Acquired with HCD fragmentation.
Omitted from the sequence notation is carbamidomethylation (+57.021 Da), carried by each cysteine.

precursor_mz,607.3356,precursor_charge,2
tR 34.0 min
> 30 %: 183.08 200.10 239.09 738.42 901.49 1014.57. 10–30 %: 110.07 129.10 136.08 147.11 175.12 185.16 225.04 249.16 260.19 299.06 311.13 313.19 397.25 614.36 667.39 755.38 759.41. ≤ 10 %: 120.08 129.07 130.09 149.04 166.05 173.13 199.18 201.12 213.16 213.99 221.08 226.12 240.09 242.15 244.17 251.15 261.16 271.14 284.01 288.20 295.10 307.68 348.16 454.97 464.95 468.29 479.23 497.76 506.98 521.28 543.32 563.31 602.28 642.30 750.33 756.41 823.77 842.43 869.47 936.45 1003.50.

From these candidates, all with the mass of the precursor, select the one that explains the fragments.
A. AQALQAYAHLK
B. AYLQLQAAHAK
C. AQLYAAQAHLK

AQLYAAQAHLK, listed as C.

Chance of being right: 99%
Labelled peaks:
Imm-H: 110.07
y1-H2O: 129.10
y1-NH3: 130.09
Imm-Y: 136.08
y1: 147.11
b2-NH3: 183.08
b2: 200.10
int(QL): 242.15
int(HL): 251.15
y2: 260.19
int(AAQ): 271.14
b3: 313.19
y3: 397.25
y4: 468.29
y10-NH3²⁺: 563.31
y6: 667.39
y7: 738.42
y8: 901.49
y9: 1014.57